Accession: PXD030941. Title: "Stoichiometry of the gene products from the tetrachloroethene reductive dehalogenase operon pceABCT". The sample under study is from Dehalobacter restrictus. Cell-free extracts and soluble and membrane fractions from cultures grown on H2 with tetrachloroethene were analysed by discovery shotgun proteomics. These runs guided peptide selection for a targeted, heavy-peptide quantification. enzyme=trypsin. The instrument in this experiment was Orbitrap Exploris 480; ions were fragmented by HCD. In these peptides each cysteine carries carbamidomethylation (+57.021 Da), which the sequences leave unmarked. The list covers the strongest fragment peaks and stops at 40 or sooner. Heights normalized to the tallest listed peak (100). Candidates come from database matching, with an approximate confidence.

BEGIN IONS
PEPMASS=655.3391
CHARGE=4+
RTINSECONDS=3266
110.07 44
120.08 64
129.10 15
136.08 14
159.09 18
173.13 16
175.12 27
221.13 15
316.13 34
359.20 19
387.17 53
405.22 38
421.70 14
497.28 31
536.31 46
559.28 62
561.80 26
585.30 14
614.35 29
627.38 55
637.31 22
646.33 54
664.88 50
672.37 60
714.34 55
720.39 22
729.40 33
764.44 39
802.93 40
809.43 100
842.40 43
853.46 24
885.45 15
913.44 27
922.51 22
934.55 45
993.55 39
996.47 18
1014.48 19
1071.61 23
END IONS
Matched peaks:
175.12 y1
627.38 y5
764.44 y6
934.55 y8
1071.61 y9
536.31 y9++
614.35 y11++
664.88 y12++
729.40 y13++
802.93 y14++
853.46 y15++
585.30 b5
714.34 b6
842.40 b7
421.70 b7++
913.44 b8
1014.48 b9
720.39 y13-H2O++
885.45 a8
110.07 imm. H
120.08 imm. F
Proposed sequence: IREEGEQATFETGVHGIHPELIR
Confidence: low
Runners-up: IREEGEQATFETGVHGLHPEIIR [very low]
Leucine and isoleucine cannot be told apart here.
Measured neutral mass: 2617.327 Da